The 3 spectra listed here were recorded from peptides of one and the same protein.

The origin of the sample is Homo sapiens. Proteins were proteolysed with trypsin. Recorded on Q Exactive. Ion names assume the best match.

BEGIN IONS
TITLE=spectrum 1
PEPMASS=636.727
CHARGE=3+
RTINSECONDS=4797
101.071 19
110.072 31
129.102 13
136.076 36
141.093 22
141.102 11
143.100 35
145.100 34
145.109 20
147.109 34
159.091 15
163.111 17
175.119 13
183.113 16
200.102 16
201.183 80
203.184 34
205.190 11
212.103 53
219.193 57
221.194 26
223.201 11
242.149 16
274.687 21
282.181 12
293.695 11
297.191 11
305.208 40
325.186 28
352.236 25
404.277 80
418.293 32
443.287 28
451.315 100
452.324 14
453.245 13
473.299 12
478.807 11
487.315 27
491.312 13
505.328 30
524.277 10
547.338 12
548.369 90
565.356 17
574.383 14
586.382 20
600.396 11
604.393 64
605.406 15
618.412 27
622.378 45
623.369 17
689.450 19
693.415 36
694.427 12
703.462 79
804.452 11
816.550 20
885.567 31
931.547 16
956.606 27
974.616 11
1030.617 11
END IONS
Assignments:
y1 +K[+304.2054] 451.315
y2 +N 565.356
y3 +G 622.378
y4 +A 693.415
b1 +[+304.2054]-V 404.277
b2 +S 491.312
b3 +L 604.393
b4 +V 703.462
b5 +L 816.550
b7 +SA 974.616
y5-NH3 804.452
b2-H2O 473.299
b3-H2O 586.382
b6-H2O 885.567
b7-H2O 956.606
Q immonium 101.071
intact tag 305.208
Peptide: [+304.2054]-VSLVLSALQAGNK[+304.2054] (confidence 99%)
Likely interfering peptide: [+304.2054]-VTIAQGGVLPNIQAVLLPK[+304.2054] (4+), giving b2 505.328, y2 548.369, b3 618.412, b4 689.450, b7 931.547, b8 1030.617

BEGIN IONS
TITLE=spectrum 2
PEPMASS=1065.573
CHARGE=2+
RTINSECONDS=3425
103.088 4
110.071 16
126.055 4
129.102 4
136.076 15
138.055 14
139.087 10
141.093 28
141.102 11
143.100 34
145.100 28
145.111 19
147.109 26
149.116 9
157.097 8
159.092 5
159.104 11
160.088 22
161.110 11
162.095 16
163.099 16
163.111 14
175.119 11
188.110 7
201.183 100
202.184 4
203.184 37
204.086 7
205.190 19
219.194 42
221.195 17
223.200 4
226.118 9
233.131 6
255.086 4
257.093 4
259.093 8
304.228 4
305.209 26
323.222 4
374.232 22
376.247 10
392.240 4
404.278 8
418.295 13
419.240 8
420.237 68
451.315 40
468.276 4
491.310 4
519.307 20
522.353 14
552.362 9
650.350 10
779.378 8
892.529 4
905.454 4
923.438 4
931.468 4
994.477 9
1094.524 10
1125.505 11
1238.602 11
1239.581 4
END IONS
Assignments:
y1 +K[+304.2054] 451.315
y2 +A 522.353
y5 +IQE 892.529
b1 +[+304.2054]-D 420.237
b2 +V 519.307
b3 +M 650.350
b4 +E 779.378
b6 +GS 923.438
b7 +A 994.477
b8 +M 1125.505
b9 +L 1238.602
a1 392.240
a2 491.310
intact tag 305.209
Peptide: [+304.2054]-DVMEGSAMLIQEAK[+304.2054] (confidence 99%)

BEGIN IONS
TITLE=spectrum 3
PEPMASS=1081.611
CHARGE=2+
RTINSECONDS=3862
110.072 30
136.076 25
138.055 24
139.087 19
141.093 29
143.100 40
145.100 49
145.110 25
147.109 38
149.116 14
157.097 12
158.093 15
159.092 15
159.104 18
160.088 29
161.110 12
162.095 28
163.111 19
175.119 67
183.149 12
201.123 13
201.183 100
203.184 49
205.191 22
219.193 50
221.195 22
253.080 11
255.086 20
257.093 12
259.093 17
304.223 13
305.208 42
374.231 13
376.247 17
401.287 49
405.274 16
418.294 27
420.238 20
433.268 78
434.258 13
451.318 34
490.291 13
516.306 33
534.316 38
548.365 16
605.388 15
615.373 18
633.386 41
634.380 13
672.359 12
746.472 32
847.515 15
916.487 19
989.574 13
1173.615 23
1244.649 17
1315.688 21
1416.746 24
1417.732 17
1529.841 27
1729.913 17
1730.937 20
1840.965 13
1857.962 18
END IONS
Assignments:
y1 +R 175.119
y3 +LL 401.287
y4 +D 516.306
y9 916.487
y12 +GSI 1173.615
y13 +A 1244.649
y14 +A 1315.688
y15 +T 1416.746
y16 +L 1529.841
y18 +TV 1729.913
b1 +[+304.2054]-Q 433.268
b2 +T 534.316
b3 +V 633.386
b4 +L 746.472
b5 +T 847.515
b7 +AA 989.574
y1-NH3 158.093
b3-H2O 615.373
b17-NH3 1857.962
a1 405.274
a3 605.388
intact tag 305.208
Peptide: [+304.2054]-QTVLTAAGSIGQASGDLLR (confidence 99%)

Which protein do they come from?
Talin-2 (TLN2, Q9Y4G6).